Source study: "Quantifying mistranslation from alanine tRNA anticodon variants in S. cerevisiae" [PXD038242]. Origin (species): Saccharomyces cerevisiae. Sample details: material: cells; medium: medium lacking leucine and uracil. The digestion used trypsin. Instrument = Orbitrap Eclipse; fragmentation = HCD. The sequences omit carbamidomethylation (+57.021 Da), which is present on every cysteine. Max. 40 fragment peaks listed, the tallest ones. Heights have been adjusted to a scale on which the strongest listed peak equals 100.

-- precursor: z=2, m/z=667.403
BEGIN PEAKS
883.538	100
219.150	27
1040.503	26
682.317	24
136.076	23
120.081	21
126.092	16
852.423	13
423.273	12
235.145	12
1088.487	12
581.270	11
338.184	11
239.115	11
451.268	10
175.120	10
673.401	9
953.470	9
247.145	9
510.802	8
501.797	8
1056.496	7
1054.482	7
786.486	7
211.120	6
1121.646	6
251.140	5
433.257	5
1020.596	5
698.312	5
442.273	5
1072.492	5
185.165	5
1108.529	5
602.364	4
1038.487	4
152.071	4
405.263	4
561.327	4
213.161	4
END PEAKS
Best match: VITHPIAGTVK(ac)R
Match confidence: confident
Modifications: acetylation on K11
Molecular formula: C60H104N18O16
Theoretical neutral mass: 1332.7878 Da
Explained intensity: 45%
Bond coverage: 7 of 11
Protein match: Anthranilate synthase component 1 (TRP2, P00899)
Location: 309-320
Organism: Saccharomyces cerevisiae
Peak annotations: 175.120: y1 | 602.364: y5 | 673.401: y6 | 786.486: y7 | 883.538: y8 | 442.273: y8^2 | 1020.596: y9 | 510.802: y9^2 | 1121.646: y10 | 561.327: y10^2 | 213.161: b2 | 451.268: b4 | 501.797: y9-H2O^2 | 433.257: b4-H2O | 185.165: a2 | 423.273: a4 | 126.092: K(ac)-NH3 immonium